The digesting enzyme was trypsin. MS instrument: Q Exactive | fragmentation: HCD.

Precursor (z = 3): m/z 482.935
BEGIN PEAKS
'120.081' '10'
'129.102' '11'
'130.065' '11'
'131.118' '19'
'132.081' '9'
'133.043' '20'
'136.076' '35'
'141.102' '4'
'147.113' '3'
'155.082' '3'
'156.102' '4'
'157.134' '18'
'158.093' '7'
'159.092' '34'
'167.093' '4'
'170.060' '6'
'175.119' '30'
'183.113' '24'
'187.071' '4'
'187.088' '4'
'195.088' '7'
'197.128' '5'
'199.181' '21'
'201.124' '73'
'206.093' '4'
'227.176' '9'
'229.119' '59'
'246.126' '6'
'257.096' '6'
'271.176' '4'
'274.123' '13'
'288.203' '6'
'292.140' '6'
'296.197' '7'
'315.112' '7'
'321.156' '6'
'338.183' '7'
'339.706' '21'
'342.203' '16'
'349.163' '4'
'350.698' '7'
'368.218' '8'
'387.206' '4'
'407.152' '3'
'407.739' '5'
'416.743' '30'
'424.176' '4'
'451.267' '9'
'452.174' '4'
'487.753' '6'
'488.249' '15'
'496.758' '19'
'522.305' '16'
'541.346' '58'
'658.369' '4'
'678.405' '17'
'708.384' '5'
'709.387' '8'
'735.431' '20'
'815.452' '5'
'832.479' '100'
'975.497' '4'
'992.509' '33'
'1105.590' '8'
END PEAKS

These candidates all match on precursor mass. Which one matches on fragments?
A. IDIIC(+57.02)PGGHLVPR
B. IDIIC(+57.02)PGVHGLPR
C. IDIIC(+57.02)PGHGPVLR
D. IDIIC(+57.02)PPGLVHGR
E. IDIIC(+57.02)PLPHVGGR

The answer is C, IDIIC(+57.02)PGHGPVLR. How many b and y ions match? 12 for A, 12 for B, 15 for C, 10 for D and 10 for E.

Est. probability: 99%
Assigned peaks: {"Imm-C(cam)": 133.04, "internal PG": 155.08, "y1-NH3": 158.09, "internal GH-CO": 167.09, "y1": 175.12, "internal GH": 195.09, "internal PV": 197.13, "internal II-CO": 199.18, "a2": 201.12, "internal II": 227.18, "b2": 229.12, "internal IC(+57.02)-CO": 246.13, "y5^2": 271.18, "internal IC(+57.02)": 274.12, "y2": 288.20, "internal PGH": 292.14, "internal C(+57.02)PG": 315.11, "y6^2": 339.71, "b3": 342.20, "internal PGHG": 349.16, "y7^2": 368.22, "internal IIC(+57.02)": 387.21, "y8^2": 416.74, "internal C(+57.02)PGH": 452.17, "y9-NH3^2": 488.25, "y9^2": 496.76, "y5": 541.35, "y6": 678.41, "y7": 735.43, "y8-NH3": 815.45, "y8": 832.48, "y9": 992.51, "y10": 1105.59}